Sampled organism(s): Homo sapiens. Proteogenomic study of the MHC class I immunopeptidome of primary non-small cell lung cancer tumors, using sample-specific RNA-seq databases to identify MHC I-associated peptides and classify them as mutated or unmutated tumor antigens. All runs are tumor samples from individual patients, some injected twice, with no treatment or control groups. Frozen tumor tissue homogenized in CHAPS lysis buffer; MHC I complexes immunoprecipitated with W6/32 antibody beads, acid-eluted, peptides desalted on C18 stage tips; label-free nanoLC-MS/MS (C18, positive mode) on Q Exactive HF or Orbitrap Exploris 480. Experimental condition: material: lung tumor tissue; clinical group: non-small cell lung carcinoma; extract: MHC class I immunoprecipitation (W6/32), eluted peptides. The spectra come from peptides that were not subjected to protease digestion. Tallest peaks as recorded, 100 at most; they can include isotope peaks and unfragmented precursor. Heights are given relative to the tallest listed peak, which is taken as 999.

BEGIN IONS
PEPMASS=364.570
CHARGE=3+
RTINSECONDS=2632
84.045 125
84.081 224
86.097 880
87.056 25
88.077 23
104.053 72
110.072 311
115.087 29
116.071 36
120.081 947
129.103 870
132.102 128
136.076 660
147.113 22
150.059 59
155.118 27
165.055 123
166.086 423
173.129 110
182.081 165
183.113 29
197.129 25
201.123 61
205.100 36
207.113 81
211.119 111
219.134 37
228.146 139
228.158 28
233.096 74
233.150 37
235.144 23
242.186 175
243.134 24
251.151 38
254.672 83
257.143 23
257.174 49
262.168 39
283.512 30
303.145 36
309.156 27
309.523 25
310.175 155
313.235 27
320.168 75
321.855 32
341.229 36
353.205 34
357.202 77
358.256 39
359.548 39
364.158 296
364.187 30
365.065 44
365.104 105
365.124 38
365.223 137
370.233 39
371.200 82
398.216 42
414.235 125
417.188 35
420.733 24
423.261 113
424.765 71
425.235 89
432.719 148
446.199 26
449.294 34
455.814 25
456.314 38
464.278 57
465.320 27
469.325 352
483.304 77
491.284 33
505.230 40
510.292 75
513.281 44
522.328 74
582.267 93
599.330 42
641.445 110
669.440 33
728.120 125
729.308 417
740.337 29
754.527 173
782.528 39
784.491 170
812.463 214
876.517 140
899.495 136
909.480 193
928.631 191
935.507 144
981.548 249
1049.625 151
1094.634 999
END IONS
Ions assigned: y1 182.08 | y2 310.18 | y3 423.26 | y4 522.33 | b2 228.15 | b3 341.23 | b4 469.33 | b6 669.44 | b7 782.53 | b8(2+) 455.81 | b2-NH3 211.12 | a3 313.24 | a6 641.45 | a7 754.53 | imm(K-NH3) 84.08 | imm(L/I) 86.10 | imm(Y) 136.08
Interpretation: ARLKTVLKY (confidence 99%)
Mods: none
Chemical formula: C51H90N14O12
Calculated mass: 1090.6863 Da
Explained intensity: 26%
Taxon: Homo sapiens
Precursor neutral mass: 1090.688 Da
Residues the ladder does not order: A1-R2